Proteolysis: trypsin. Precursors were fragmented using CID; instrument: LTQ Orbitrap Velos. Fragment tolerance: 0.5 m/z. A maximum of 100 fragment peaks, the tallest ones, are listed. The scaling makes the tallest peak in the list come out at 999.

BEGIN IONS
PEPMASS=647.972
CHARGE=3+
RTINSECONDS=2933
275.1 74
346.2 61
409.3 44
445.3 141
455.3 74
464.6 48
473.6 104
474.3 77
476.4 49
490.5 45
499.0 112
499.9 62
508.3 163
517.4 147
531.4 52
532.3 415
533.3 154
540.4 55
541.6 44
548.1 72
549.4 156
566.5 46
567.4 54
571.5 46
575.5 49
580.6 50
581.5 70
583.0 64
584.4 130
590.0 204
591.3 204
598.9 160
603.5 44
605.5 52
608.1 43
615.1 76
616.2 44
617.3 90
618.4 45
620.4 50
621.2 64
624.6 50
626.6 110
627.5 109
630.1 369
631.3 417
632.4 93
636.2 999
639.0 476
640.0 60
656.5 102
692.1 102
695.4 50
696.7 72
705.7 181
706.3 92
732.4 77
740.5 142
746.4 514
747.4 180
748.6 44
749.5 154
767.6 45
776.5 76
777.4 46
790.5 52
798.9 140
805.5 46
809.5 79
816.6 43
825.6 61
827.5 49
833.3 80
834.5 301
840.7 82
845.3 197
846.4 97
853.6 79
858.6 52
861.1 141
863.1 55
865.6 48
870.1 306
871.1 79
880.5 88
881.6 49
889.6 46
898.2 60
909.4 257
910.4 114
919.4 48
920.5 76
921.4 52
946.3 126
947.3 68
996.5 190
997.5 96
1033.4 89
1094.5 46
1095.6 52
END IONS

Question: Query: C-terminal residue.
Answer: It is lysine (K).

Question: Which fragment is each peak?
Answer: 275.1 (y3) | 346.2 (y4) | 445.3 (y5) | 532.3 (y6) | 631.3 (y7) | 746.4 (y8) | 909.4 (y9) | 455.3 (y9²⁺) | 996.5 (y10) | 499.0 (y10²⁺) | 549.4 (y11²⁺) | 840.7 (y16²⁺) | 617.3 (b5) | 732.4 (b6) | 845.3 (b7) | 946.3 (b8) | 473.6 (b8²⁺) | 1033.4 (b9) | 517.4 (b9²⁺) | 598.9 (b10²⁺) | 656.5 (b11²⁺) | 705.7 (b12²⁺) | 749.5 (b13²⁺) | 798.9 (b14²⁺) | 834.5 (b15²⁺) | 870.1 (b16²⁺) | 508.3 (b9-H2O²⁺) | 740.5 (b13-H2O²⁺) | 861.1 (b16-H2O²⁺) | 533.3 (y6 M+1) | 618.4 (b5 M+1) | 632.4 (y7 M+1) | 747.4 (y8 M+1) | 846.4 (b7 M+1) | 910.4 (y9 M+1) | 947.3 (b8 M+1) | 997.5 (y10 M+1)

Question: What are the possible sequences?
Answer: DM[+15.9949]KPEDITSYDVSVAAGK (prob. 99%)

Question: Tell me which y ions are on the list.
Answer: y3, y4, y5, y6, y7, y8, y9, y10, y11 and y16.

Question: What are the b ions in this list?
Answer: b5, b6, b7, b8, b9, b10, b11, b12, b13, b14, b15 and b16.

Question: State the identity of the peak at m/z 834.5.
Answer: m/z 834.5 corresponds to b15²⁺, i.e. the first 15 residues (DMKPEDITSYDVSVA), charge 2+.